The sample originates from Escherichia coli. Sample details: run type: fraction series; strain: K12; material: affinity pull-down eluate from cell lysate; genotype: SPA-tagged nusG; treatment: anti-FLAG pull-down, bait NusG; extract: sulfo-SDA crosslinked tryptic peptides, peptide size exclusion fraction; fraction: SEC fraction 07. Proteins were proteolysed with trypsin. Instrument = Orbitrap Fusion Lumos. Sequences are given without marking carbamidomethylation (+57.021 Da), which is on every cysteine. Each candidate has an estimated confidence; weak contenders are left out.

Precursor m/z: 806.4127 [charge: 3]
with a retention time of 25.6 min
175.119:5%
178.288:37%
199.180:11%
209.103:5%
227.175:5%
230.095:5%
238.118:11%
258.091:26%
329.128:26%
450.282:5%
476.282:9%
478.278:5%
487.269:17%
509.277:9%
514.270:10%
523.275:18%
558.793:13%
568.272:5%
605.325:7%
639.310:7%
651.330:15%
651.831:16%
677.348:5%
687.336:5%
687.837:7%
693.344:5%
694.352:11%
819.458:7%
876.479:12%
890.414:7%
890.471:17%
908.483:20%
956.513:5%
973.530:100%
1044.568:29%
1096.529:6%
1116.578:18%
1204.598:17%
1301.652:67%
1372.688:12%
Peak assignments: 175.12 (y_1); 476.28 (y_4); 605.33 (y_5); 819.46 (y_7); 876.48 (y_8); 973.53 (y_9); 487.27 (y_9++); 1044.57 (y_10); 1204.60 (y_11); 1301.65 (y_12); 651.33 (y_12++); 1372.69 (y_13); 227.18 (b_2); 478.28 (b_4); 694.35 (b_6); 908.48 (b_8); 523.28 (b_9++); 1116.58 (b_10); 558.79 (b_10++); 687.34 (b_12++); 956.51 (y_9-NH3); 890.47 (b_8-H2O); 514.27 (b_9-H2O++); 199.18 (a_2); 450.28 (a_4); 209.10 (int(HA)); 230.10 (int(PC-CO)); 258.09 (int(PC)); 329.13 (int(APC)); 651.83 (y_12++ isotope); 687.84 (b_12++ isotope)
Potential peptides:
1. LLNHSELTHAPCAPGTLETLSR [0.99]
Elemental formula: C103H169N31O34S
Calculated mass: 2416.2169 Da
Precursor error: -0.3 ppm
Share of listed intensity explained: 85%
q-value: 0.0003
Order not shown by the fragments: N3-H4, S5-E6, L7-T8, T16-L17, T19-S21